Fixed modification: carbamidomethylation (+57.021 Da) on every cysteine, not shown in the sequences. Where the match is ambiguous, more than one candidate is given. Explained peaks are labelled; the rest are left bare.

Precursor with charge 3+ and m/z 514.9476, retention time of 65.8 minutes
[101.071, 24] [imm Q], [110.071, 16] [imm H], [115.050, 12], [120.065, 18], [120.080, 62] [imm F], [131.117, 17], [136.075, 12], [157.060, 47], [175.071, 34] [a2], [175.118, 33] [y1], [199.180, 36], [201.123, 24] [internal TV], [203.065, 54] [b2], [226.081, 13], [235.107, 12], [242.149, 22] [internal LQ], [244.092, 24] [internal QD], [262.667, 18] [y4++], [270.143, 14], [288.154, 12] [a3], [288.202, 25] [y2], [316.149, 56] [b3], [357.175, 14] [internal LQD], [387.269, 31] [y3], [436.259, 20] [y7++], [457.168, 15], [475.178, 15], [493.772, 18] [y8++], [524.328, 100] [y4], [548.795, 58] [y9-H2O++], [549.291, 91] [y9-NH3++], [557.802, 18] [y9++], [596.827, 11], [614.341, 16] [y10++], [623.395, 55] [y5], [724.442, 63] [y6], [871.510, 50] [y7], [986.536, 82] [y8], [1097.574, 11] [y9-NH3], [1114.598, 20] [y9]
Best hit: SDLLQDFTVHVLR (99%)
Elemental formula: C69H111N19O21
Protein match: cAMP-dependent protein kinase type II regulatory subunit (LOC116305393, A0A6P8IVX7)
Residues: 10-22
Measured neutral mass: 1541.821 Da
Termini: one end was not made by the enzyme

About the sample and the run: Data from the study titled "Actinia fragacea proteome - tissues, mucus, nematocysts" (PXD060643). The sample was prepared from Actinia fragacea. Conditions of this sample: extract: SDT buffer protein extract, trypsin digest. Protein digestion was performed with trypsin. Run on Q Exactive HF.